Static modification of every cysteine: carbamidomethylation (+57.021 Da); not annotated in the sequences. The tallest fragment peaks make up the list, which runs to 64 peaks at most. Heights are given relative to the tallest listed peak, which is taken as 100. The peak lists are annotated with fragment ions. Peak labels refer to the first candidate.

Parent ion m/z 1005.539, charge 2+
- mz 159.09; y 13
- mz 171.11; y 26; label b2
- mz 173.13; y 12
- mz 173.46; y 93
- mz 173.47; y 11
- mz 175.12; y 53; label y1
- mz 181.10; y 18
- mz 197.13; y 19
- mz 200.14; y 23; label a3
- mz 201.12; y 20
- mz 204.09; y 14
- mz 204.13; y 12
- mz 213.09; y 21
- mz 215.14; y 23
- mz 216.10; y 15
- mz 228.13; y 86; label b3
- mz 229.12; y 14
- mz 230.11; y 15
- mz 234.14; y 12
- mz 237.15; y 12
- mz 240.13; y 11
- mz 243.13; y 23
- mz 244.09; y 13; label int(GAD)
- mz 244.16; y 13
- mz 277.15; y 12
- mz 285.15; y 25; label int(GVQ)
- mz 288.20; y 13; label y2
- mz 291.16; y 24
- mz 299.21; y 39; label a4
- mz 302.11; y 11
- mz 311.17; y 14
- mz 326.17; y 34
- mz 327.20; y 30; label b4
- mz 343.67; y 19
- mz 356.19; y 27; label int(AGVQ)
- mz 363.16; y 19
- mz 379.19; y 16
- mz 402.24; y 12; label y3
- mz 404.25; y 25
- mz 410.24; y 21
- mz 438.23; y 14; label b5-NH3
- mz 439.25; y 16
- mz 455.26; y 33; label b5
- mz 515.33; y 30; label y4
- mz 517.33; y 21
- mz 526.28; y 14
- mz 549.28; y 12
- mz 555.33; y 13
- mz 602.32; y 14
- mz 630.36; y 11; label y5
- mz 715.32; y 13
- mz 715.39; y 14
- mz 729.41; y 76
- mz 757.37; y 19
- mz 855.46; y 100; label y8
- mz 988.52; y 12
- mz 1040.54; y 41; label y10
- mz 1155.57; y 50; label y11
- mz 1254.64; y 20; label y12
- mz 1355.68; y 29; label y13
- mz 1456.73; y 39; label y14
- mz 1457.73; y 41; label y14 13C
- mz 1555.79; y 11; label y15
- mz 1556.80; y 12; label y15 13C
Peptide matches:
1. VAGVQVTTVDGQPGADINIR	99%
Elemental formula: C85H144N26O30
Share of listed intensity explained: 50%
Bond coverage: 15 of 19
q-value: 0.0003
Precursor neutral mass: 2009.063 Da
Order not shown by the fragments: V1-A2, G11-Q12, P13-A15

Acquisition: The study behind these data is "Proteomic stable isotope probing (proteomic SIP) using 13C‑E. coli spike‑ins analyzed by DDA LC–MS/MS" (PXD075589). Experimental condition: organism: mouse gut microbiome with Escherichia coli spike-in; material: feces peptides spiked with E. coli peptides; treatment: 13C-labeled E. coli peptide spike-in; dose: 50 atom% 13C. Proteins were cut into peptides with trypsin. Acquired on Orbitrap Fusion with HCD.